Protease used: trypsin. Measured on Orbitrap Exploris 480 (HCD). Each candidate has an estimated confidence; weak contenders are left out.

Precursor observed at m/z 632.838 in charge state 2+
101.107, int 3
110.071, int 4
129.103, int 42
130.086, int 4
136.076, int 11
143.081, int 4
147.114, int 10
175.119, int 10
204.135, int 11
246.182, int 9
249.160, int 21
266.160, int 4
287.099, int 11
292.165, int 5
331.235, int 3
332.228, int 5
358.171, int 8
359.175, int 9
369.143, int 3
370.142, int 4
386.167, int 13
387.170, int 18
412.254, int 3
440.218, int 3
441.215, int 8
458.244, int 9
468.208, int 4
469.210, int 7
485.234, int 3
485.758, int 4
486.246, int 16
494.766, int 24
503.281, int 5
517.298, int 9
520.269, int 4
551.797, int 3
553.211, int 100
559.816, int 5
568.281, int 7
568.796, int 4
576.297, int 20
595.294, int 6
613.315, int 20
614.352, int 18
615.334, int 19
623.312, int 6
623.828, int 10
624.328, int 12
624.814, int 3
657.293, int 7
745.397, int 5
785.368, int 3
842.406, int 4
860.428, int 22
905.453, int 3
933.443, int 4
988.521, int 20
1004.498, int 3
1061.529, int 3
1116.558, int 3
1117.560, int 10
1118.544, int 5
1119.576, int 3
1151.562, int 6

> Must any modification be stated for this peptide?
No modification to report.

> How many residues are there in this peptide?
The peptide has 10 residues.

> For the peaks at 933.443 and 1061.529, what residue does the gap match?
A gap of 128.086 fits lysine (K), residue mass 128.095.

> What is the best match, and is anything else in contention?
IYKDEFHKGK (confidence 0.99)

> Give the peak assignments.
| m/z | ion |
|---|---|
| 129.103 | y1-H2O |
| 494.766 | y8++ |
| 860.428 | y7 |
| 249.160 | a2 |
| 576.297 | y9++ |
| 988.521 | y8 |
| 486.246 | y8-NH3++ |
| 624.328 | parent-NH3++ |
| 136.076 | imm. Y |
| 204.135 | y2 |
| 147.114 | y1 |
| 623.828 | parent-H2O++ |
| 1151.562 | y9 |
| 1118.544 | b9 |
| 745.397 | y6 |
| 332.228 | y3 |
| 110.071 | imm. H |
| 485.758 | y8-H2O++ |
| 933.443 | b7 |
| 842.406 | y7-H2O |
| 130.086 | y1-NH3 |
| 520.269 | b4 |
| 1061.529 | b8 |
| 101.107 | imm. K |
| 905.453 | a7 |

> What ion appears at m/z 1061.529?
m/z 1061.529: b8, the first 8 residues (IYKDEFHK), charge 1+.